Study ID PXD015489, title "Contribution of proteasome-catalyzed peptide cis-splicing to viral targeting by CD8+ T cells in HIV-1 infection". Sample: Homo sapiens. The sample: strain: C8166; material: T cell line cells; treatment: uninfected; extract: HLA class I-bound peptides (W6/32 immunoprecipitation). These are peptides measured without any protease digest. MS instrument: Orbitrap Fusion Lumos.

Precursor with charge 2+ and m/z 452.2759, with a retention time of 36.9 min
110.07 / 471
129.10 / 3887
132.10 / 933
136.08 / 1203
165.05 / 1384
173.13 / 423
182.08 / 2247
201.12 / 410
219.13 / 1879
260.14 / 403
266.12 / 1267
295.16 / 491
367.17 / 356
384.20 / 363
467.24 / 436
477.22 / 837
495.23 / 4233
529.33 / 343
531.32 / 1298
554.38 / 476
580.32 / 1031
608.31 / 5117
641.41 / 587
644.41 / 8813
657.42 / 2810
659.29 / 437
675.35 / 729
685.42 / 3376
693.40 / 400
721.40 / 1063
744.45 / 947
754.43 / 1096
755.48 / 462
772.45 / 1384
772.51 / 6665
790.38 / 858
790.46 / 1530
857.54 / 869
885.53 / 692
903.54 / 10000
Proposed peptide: MKLRGVSL [98%]
PTMs: none
Elemental formula: C39H74N12O10S
Theoretical neutral mass: 902.5372 Da
Precursor mass error: +0.1 ppm
Bonds covered: 6 of 7
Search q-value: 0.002
Source protein: Collagen alpha-5(IV) chain (COL4A5, P29400)
Location: 1-8
Protein's organism: Homo sapiens
Observed mass: 902.537 Da
Stretches of unproven order: G5-V6
Assignments:
110.07 / 471 <?>
129.10 / 3887 <?>
132.10 / 933 <y1>
136.08 / 1203 <?>
165.05 / 1384 <?>
173.13 / 423 <?>
182.08 / 2247 <?>
201.12 / 410 <y2-H2O>
219.13 / 1879 <y2>
260.14 / 403 <b2>
266.12 / 1267 <?>
295.16 / 491 <?>
367.17 / 356 <?>
384.20 / 363 <?>
467.24 / 436 <?>
477.22 / 837 <?>
495.23 / 4233 <?>
529.33 / 343 <b4>
531.32 / 1298 <y5>
554.38 / 476 <?>
580.32 / 1031 <?>
608.31 / 5117 <?>
641.41 / 587 <?>
644.41 / 8813 <y6>
657.42 / 2810 <a6>
659.29 / 437 <?>
675.35 / 729 <?>
685.42 / 3376 <b6>
693.40 / 400 <?>
721.40 / 1063 <?>
744.45 / 947 <a7>
754.43 / 1096 <b7-H2O>
755.48 / 462 <y7-NH3>
772.45 / 1384 <b7>
772.51 / 6665 <y7>
790.38 / 858 <?>
790.46 / 1530 <?>
857.54 / 869 <?>
885.53 / 692 <?>
903.54 / 10000 <precursor>